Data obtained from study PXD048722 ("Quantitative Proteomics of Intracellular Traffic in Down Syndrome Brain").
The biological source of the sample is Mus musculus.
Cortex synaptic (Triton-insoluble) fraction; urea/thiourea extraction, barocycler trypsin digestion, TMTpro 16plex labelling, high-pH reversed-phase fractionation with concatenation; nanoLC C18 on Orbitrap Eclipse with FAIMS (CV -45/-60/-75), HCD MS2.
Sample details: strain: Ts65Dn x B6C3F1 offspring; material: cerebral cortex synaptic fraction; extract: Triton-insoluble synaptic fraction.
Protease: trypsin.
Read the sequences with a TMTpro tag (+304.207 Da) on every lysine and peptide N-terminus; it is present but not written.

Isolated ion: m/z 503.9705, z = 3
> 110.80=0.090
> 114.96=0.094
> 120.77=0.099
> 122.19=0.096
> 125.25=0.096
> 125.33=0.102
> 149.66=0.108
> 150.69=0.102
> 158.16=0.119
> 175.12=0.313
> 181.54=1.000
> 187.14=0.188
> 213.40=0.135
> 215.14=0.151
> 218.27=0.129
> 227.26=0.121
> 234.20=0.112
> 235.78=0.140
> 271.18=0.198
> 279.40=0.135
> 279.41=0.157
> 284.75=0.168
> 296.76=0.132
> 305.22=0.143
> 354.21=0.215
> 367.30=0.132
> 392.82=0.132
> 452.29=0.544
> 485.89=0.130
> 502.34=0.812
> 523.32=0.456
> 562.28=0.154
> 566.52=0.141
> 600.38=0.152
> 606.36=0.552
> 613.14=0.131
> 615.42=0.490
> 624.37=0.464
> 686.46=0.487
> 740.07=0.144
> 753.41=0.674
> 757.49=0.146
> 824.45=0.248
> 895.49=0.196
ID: FATEAAITILR [0.99]
Formula: C63[13C]7H117N15[15N]2O19
Calculated monoisotopic mass: 1508.8887 Da
Cleavages seen: 8 of 10
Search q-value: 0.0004
Observed mass: 1508.890 Da
Peaks accounted for: y4 (502.34) | b4 (753.41) | b3-H2O (606.36) | b1 (452.29) | y5 (615.42) | y6 (686.46) | b3 (624.37) | b2 (523.32) | y1 (175.12) | b5 (824.45) | y2-NH3 (271.18) | b6 (895.49) | internal IT-CO (187.14) | internal IT (215.14) | y7 (757.49) | whole tag (305.22)